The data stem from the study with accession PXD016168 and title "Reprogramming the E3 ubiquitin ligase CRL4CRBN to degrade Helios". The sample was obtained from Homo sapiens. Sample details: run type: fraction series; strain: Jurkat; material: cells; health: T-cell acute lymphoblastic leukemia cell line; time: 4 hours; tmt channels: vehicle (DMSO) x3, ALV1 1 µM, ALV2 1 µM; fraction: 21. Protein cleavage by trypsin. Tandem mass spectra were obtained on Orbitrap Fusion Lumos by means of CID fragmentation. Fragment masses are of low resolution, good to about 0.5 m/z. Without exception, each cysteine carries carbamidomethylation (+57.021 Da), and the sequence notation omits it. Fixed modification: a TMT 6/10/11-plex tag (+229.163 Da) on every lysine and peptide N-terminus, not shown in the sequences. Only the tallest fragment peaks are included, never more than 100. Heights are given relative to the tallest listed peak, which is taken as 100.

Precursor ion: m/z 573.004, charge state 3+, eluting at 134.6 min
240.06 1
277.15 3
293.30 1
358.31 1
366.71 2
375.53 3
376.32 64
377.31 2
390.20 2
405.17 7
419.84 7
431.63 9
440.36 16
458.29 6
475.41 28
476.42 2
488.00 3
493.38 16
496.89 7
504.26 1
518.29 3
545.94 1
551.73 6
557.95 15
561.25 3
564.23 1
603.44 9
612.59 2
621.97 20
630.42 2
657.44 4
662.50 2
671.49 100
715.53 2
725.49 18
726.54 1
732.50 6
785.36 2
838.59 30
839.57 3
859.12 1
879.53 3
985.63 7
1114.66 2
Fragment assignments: y1+ +K at 376.32; y2+ +V at 475.41; y3+ +Q at 603.44; y4+ +E at 732.50; y4++ at 366.71; y5+ +M[Oxidation] at 879.53; y6++ +I at 496.89; b2+ +LD at 458.29; b5+ +PGL at 725.49; b6+ +I at 838.59; b6++ at 419.84; b7+ +M[Oxidation] at 985.63; b7++ at 493.38; b8+ +E at 1114.66; b8++ at 557.95; b10++ +QV at 671.49; y6-H2O++ at 488.00; y5-H2O++ or y5-NH3++ at 431.63; b2-H2O+ or y5++ at 440.36; y1+ isotope at 377.31; y2+ isotope at 476.42; b5+ isotope at 726.54; b6+ isotope at 839.57
Best hit: LDPGLIM[Oxidation]EQVK
Estimated probability: 99%
PTMs: oxidation on M7
Molecular formula: C71[13C]8H135N15[15N]2O22S
Bonds covered: 7 of 10
From protein: Mitochondrial import inner membrane translocase subunit Tim13 (TIMM13, Q9Y5L4)
Position in protein: 17-27
Protein's organism: Homo sapiens
Neutral mass: 1715.990 Da